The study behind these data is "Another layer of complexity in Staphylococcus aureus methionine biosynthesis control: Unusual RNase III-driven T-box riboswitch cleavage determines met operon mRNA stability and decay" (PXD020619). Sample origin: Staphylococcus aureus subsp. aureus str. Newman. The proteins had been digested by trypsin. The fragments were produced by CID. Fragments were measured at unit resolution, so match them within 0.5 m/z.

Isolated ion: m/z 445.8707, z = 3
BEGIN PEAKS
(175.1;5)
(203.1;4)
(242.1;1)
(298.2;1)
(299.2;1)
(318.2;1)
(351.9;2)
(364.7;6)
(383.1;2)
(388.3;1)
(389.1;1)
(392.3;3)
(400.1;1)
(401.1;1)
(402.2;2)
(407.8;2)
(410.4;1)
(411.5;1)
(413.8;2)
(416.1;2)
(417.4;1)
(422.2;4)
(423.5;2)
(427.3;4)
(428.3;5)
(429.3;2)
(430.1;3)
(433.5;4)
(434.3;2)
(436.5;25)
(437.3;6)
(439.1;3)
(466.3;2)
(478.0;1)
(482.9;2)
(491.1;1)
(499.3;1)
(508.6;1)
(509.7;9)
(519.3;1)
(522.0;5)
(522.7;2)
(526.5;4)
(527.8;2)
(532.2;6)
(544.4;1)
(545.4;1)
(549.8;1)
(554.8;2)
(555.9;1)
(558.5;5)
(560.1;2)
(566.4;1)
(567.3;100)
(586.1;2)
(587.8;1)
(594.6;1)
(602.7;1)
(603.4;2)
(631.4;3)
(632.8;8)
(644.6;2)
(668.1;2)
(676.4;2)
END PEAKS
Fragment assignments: 567.3 y9 2+, 509.7 y8 2+, 632.8 y10 2+, 203.1 b2
Top hit: AMDSNDIERER (confidence 0.50); AMDSNDLERER (confidence 0.50)
Precursor neutral mass: 1334.590 Da